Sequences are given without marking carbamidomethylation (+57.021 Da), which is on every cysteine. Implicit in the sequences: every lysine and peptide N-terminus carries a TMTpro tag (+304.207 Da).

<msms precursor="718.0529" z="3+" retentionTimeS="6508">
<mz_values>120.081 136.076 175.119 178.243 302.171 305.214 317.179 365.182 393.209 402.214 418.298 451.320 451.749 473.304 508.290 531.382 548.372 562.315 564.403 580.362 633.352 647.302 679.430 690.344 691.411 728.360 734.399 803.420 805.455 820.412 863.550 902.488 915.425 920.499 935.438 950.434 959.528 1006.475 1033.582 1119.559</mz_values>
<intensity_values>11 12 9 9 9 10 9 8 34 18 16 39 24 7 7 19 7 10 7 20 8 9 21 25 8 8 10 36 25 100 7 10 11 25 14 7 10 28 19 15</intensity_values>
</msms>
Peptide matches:
1. EQATSVLLADPCFQLR (0.99)
Modified residues: only the fixed ones
Mass error: +2.3 ppm
Cleavages seen: 9 of 15
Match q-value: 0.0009
Source protein: E3 ubiquitin-protein ligase RNF123 (RNF123, Q5XPI4)
Species: Homo sapiens
Precursor neutral mass: 2151.137 Da
Residues whose order the peaks leave open: E1-Q2, S5-V6, P11-L15
Annotated peaks: y6 820.412, b5-H2O 803.420, y8 1006.475, b6 920.499, b7 1033.582, y9 1119.559, y7 935.438, imm F 120.081, whole tag 305.214, b4 734.399, b6-H2O 902.488, b2 562.315, y1 175.119, b3 633.352

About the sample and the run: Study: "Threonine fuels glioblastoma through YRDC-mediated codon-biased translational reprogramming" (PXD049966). Sample origin: Homo sapiens. Proteins were digested with trypsin. Mass spectrometer: Orbitrap Fusion Lumos. Fragmentation method: HCD.